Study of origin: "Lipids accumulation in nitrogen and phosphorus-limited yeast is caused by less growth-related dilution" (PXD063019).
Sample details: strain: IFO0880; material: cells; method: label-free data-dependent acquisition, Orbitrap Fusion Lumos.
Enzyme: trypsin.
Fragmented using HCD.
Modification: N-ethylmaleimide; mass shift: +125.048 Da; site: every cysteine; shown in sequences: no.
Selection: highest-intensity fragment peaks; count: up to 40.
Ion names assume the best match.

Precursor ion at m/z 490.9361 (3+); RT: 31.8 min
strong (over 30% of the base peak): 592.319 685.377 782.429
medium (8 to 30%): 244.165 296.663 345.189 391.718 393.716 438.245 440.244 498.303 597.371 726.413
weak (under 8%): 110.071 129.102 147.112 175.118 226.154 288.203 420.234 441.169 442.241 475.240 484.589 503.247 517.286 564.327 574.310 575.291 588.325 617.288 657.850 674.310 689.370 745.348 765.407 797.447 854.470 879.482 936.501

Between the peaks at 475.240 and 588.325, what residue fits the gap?
A residue mass of 113.084, that of leucine or isoleucine (L/I), matches the observed gap of 113.085.

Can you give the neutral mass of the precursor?
Mass (neutral) 1469.786 Da, computed as (m/z − 1.00728) × 3.

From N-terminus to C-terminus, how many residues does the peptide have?
The peptide is 13 residues long.

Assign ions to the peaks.
imm(H) 110.071
y(1) 175.118
b(6)++ 296.663
b(7)++ 345.189
y(6)++ 391.718
b(8)++ 393.716
b(4)-H2O 420.234
b(4) 438.245
y(7)++ 440.244
b(9)++ 442.241
y(3) 475.240
y(9)++ 517.286
a(6) 564.327
b(6)-H2O 574.310
b(6)-NH3 575.291
y(4) 588.325
b(6) 592.319
y(12)++ 657.850
y(5) 685.377
b(7) 689.370
y(6)-NH3 765.407
y(6) 782.429
y(7) 879.482
y(8) 936.501

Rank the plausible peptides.
RPPSPGPPPIHYR
How sure: confident, 99%

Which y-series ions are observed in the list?
y1, y3, y4, y5, y6, y7, y8, y9 and y12.